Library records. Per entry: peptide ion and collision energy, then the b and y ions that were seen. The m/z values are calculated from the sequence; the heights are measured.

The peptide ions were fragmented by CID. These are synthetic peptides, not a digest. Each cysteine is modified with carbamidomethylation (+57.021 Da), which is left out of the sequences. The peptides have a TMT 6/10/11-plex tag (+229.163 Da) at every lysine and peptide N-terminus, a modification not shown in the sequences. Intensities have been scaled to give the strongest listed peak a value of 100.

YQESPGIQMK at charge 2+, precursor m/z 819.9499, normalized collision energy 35
376.276[29] <y1>
393.234[21] <b1>
507.316[22] <y2>
521.292[27] <b2>
635.375[29] <y3>
650.335[69] <b3>
737.367[70] <b4>
748.459[8] <y4>
805.480[18] <y5>
834.419[1] <b5>
891.441[10] <b6>
902.533[100] <y6>
989.565[63] <y7>
1004.525[24] <b7>
1118.608[18] <y8>
1132.584[22] <b8>
1246.666[17] <y9>
1263.624[13] <b9>

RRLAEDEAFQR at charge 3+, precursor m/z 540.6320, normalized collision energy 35
175.119[8] <y1>
225.627[2] <y3(2+)>
271.690[3] <b2(2+)>
303.178[1] <y2>
328.232[3] <b3(2+)>
363.750[5] <b4(2+)>
383.180[2] <y6(2+)>
386.271[2] <b1>
428.272[13] <b5(2+)>
450.246[9] <y3>
483.220[5] <y8(2+)>
485.785[100] <b6(2+)>
521.283[23] <y4>
550.307[7] <b7(2+)>
585.825[12] <b8(2+)>
617.812[6] <y10(2+)>
650.326[46] <y5>
655.456[1] <b3>
659.359[12] <b9(2+)>
723.389[48] <b10(2+)>
765.353[9] <y6>
894.395[1] <y7>
965.432[2] <y8>
1078.516[3] <y9>

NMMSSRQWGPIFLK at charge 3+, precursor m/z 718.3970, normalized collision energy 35
344.213[12] <b1>
375.260[4] <y4(2+)>
376.276[59] <y1>
423.786[2] <y5(2+)>
468.733[18] <b6(2+)>
475.254[16] <b2>
489.360[28] <y2>
532.763[10] <b7(2+)>
545.337[4] <y7(2+)>
606.294[17] <b3>
609.366[2] <y8(2+)>
625.802[11] <b8(2+)>
636.428[57] <y3>
654.313[22] <b9(2+)>
687.416[100] <y9(2+)>
693.326[17] <b4>
702.839[18] <b10(2+)>
730.932[7] <y10(2+)>
749.512[12] <y4>
759.381[24] <b11(2+)>
774.448[22] <y11(2+)>
780.358[6] <b5>
832.916[20] <b12(2+)>
839.969[28] <y12(2+)>
846.565[34] <y5>
889.458[29] <b13(2+)>
903.586[34] <y6>
905.489[49] <y13(2+)>
936.459[6] <b6>
1064.518[2] <b7>
1089.666[10] <y7>
1217.724[6] <y8>
1250.597[4] <b8>
1307.619[4] <b9>
1517.755[2] <b11>
1664.824[1] <b12>

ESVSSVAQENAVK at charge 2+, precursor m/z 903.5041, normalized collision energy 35
359.213[24] <b1>
376.276[71] <y1>
446.245[29] <b2>
475.344[32] <y2>
544.319[3] <y8(2+)>
545.313[34] <b3>
546.381[27] <y3>
587.835[2] <y9(2+)>
631.351[2] <y10(2+)>
632.345[33] <b4>
660.424[54] <y4>
719.377[56] <b5>
724.401[1] <y12(2+)>
789.467[40] <y5>
818.446[54] <b6>
889.483[51] <b7>
917.525[23] <y6>
988.562[100] <y7>
1017.541[32] <b8>
1087.631[26] <y8>
1146.584[43] <b9>
1174.663[28] <y9>
1260.627[22] <b10>
1261.695[74] <y10>
1331.664[28] <b11>
1360.763[10] <y11>
1430.732[45] <b12>
1447.795[25] <y12>

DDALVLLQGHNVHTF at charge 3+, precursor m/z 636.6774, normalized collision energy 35
267.134[12] <y2>
345.197[5] <b1>
377.685[3] <y6(2+)>
404.193[6] <y3>
406.196[3] <y7(2+)>
460.224[5] <b2>
470.225[3] <y8(2+)>
503.261[2] <y4>
526.767[9] <y9(2+)>
531.261[6] <b3>
583.309[9] <y10(2+)>
617.304[9] <y5>
644.345[24] <b4>
646.364[12] <b10(2+)>
689.385[3] <y12(2+)>
703.385[35] <b11(2+)>
724.904[3] <y13(2+)>
743.414[76] <b5>
752.920[100] <b12(2+)>
754.363[26] <y6>
782.418[3] <y14(2+)>
811.385[27] <y7>
821.449[71] <b13(2+)>
856.498[56] <b6>
939.443[11] <y8>
969.582[15] <b7>
1052.527[6] <y9>
1097.640[6] <b8>
1154.662[5] <b9>
1165.611[2] <y10>

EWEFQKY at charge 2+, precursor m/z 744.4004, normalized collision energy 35
359.213[31] <b1>
472.258[1] <y5(2+)>
539.339[20] <y2>
545.292[15] <b2>
653.863[100] <b6(2+)>
667.398[19] <y3>
674.335[43] <b3>
814.466[41] <y4>
821.403[14] <b4>
943.509[20] <y5>
949.462[19] <b5>
1129.588[33] <y6>

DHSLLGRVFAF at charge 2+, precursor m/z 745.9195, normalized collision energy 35
345.197[59] <b1>
348.695[2] <y6(2+)>
398.232[8] <b5(2+)>
405.237[2] <y7(2+)>
426.742[5] <b6(2+)>
482.256[8] <b2>
483.260[9] <y4>
504.793[25] <b7(2+)>
505.295[2] <y9(2+)>
554.327[14] <b8(2+)>
569.288[14] <b3>
627.861[66] <b9(2+)>
639.361[7] <y5>
663.380[97] <b10(2+)>
682.372[31] <b4>
696.383[31] <y6>
795.456[17] <b5>
809.467[22] <y7>
852.478[6] <b6>
922.551[11] <y8>
1009.583[35] <y9>
1107.647[2] <b8>
1146.642[100] <y10>
1254.716[3] <b9>